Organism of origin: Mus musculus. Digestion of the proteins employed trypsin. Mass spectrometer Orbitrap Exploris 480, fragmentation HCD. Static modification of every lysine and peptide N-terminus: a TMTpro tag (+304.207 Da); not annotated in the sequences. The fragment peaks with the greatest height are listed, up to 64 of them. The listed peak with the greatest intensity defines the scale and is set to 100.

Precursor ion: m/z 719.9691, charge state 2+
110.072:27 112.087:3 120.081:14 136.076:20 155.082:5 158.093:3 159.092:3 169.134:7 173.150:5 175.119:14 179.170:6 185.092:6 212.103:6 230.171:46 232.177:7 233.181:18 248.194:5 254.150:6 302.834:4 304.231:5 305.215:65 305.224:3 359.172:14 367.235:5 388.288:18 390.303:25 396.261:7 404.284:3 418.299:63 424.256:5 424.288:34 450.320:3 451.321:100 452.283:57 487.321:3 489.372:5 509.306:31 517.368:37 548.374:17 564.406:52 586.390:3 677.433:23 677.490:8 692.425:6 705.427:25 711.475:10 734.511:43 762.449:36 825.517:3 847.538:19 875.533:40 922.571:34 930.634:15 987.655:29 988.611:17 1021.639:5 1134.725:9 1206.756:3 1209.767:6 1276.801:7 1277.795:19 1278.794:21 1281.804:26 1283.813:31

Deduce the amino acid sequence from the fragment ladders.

The precursor sits at m/z 719.9691 with charge 2+, so the neutral mass is 1437.924 Da.

y series from the C-terminal end, starting value H2O + H+ (19.018):
y1 451.321: +432.303 = K(+304.21)
y2 564.406: +113.085 = L/I
y3 677.490: +113.084 = L/I
y4 734.511: +57.021 = G
y6 930.634: +196.123 = perhaps P + V (order unknown)
y7 987.655: +57.021 = G
MH+ minus the last y ion: 451.28 = F with the terminal +304.21

b ions: N-terminus first, starting mass one proton (1.007):
b1 452.283: +451.276 = F with the terminal +304.21
b2 509.306: +57.023 = G
b4 705.427: +196.121 = perhaps P + V (order unknown)
b5 762.449: +57.022 = G
b6 875.533: +113.084 = L/I
b7 988.611: +113.078 = L/I
Taking water and the last b ion from MH+ leaves 432.31 = K(+304.21)

What the steps support is FG[gap 196.121]GLLK; they leave the rest open. I and L are not distinguished.

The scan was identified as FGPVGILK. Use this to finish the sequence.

- PV: calculated 196.121, observed 196.121
Peptide mass: 1437.920 Da (calculated).

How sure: 99%
Fragment ions: [(120.08, "imm. F"), (155.08, "internal GP"), (254.15, "internal GPV"), (305.22, "whole tag"), (367.24, "internal PVGI"), (424.29, "a1+"), (451.32, "y1+"), (452.28, "b1+"), (509.31, "b2+"), (564.41, "y2+"), (677.43, "a4+"), (677.49, "y3+"), (705.43, "b4+"), (734.51, "y4+"), (762.45, "b5+"), (847.54, "a6+"), (875.53, "b6+"), (930.63, "y6+"), (987.66, "y7+"), (988.61, "b7+")]
Apparently also in the isolation window: IVPNFIK, 2+, precursor 719.97. Ions: b2+ 517.37, y3+ 711.48, y4+ 825.52, y5+ 922.57, y6+ 1021.64